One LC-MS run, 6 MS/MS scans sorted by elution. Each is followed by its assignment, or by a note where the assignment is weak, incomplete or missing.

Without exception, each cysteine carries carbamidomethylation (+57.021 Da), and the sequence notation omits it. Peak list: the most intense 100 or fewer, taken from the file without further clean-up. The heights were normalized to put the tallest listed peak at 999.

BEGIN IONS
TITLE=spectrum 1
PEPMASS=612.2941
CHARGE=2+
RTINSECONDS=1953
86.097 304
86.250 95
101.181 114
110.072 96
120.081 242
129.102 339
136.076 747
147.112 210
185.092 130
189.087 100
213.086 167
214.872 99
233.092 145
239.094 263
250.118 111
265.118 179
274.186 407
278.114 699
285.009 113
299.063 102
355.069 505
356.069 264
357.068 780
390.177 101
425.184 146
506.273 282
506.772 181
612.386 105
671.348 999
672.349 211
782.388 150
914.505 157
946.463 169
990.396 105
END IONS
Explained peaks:
274.186	y2
671.348	y7
946.463	y9
278.114	b2
425.184	b3
782.388	y8-NH3
250.118	a2
390.177	int(NFQ)
120.081	immonium F
136.076	immonium Y
672.349	y7 iso1
Proposed peptide: YNFQPAGGDVR 90%
Modified residues: none; Precursor neutral mass: 1222.574 Da

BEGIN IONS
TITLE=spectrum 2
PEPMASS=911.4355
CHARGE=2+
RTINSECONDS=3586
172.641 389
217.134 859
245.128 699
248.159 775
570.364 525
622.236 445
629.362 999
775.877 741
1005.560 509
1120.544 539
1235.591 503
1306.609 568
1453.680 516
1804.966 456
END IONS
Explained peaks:
248.159	y2
629.362	y6
1120.544	y10
1235.591	y11
1306.609	y12
1453.680	y13
775.877	y14²⁺
217.134	int(PF-CO)
245.128	int(PF)
Proposed peptide: VGDPFADDTFQGPQVTK 90%
Modified residues: none; Precursor neutral mass: 1820.856 Da

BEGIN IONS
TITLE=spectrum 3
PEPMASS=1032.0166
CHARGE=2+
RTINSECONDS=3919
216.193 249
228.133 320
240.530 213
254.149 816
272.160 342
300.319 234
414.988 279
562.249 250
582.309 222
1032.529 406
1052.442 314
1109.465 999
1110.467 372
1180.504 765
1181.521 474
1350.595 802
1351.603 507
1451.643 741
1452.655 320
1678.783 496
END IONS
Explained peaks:
562.249	y5
1052.442	y10
1109.465	y11
1180.504	y12
1350.595	y14
1451.643	y15
1678.783	y17
272.160	b3
254.149	b3-H2O
228.133	int(IN)
1110.467	y11 iso1
1351.603	y14 iso1
1452.655	y15 iso1
Proposed peptide: ASLINLTGLAGSSNTTGDDQK 90%
Modified residues: none; Precursor neutral mass: 2062.019 Da

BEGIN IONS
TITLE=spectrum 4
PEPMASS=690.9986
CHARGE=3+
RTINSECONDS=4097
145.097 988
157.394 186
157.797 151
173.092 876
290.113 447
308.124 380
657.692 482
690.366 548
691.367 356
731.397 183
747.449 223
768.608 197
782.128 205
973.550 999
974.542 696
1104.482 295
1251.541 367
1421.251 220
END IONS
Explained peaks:
1104.482	y9
1251.541	y10
173.092	b2
145.097	a2
Proposed peptide: TAVSSNFLFSHLDDDQFK 60%
Precursor neutral mass: 2069.974 Da

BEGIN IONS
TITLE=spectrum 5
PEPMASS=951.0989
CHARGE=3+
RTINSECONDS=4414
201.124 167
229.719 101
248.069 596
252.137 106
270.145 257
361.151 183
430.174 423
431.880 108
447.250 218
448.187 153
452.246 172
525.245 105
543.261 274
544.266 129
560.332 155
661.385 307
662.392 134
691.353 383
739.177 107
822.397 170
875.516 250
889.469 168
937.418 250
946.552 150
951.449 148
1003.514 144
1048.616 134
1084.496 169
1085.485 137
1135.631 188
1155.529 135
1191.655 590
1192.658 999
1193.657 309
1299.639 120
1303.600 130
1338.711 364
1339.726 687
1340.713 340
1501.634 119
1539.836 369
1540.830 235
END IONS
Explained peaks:
691.353	y6
822.397	y7
937.418	y8
1084.496	y9
1155.529	y10
889.469	b9
1003.514	b10
Proposed peptide: KFEAGTVGVNCTSPTM[+15.9949]AFDMPFGGWK 90%
Modified residues: oxidation on M16; Precursor neutral mass: 2850.275 Da
Likely also present: SCISLFGSTATITIQATK, charge 2, m/z 950.00; its peaks: b2 248.069, b3 361.151, y4 447.250, b4 448.187, y6 661.385, y8 875.516, y9 946.552, y12 1191.655, y13 1338.711

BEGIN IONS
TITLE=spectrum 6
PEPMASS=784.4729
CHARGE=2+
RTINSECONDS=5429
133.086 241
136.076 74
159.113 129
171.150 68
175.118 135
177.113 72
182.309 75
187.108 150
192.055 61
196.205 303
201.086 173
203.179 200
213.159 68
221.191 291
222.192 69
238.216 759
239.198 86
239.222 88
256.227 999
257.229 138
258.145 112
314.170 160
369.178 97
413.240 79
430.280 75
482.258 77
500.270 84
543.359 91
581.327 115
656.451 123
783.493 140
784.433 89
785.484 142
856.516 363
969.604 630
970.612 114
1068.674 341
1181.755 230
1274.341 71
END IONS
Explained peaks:
175.118	y1
430.280	y4
543.359	y5
656.451	y6
856.516	y8
969.604	y9
1068.674	y10
1181.755	y11
187.108	b2
258.145	b3
500.270	b5
369.178	b4-H2O
482.258	b5-H2O
581.327	b6-H2O
159.113	a2
201.086	int(AE)
213.159	int(LV)
314.170	int(AEL)
413.240	int(VAEL)
970.612	y9 iso1
Proposed peptide: SVAELVIAEIIALAR 99%
Modified residues: none; Precursor neutral mass: 1566.931 Da

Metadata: Sample species: Aspergillus brasiliensis CBS 101740. Peptides were produced with trypsin as the protease. What were the spectra measured on? Q Exactive HF.